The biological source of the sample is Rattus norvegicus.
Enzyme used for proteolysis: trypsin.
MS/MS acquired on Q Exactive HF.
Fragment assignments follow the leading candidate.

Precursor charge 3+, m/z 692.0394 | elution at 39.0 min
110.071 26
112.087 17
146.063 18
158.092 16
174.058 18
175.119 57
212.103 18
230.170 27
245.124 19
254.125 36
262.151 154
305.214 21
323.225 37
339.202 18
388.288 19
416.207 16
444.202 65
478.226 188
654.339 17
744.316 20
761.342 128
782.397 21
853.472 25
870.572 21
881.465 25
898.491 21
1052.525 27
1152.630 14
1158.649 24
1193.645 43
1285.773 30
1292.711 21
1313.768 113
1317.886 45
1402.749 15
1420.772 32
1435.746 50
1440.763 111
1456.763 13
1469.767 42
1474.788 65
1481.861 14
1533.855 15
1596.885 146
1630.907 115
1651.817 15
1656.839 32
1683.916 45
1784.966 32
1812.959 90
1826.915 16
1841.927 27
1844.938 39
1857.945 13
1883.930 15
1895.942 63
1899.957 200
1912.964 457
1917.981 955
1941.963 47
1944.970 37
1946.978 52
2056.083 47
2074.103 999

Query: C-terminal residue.
R, that is, arginine.

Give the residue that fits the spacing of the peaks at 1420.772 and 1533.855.
The spacing of 113.083 matches leucine or isoleucine (L/I), whose residue mass is 113.084.

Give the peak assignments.
p 2074.10
y4 478.23
y2 262.15
b11 1596.89
y7 761.34
y12 1630.91
b8 1313.77
b13 1812.96
b3 444.20
y1 175.12
b12 1683.92
y8 1193.65
y10 1420.77
a13 1784.97
a8 1285.77
b7 881.47
a7 853.47
int(PIQVK(+304.21)) 870.57
tag ion 305.21
b6 782.40
y9 1292.71
y7-NH3 744.32
y2-NH3 245.12
b1 174.06
a1 146.06
int(PIQ) 339.20
immonium R-NH3 112.09
b5 654.34
a3 416.21
y1-NH3 158.09
y10-H2O 1402.75
y11 1533.86
b10 1481.86

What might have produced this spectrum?
(+42.01)-MNRPIQVK(+304.21)PADSESR, 0.99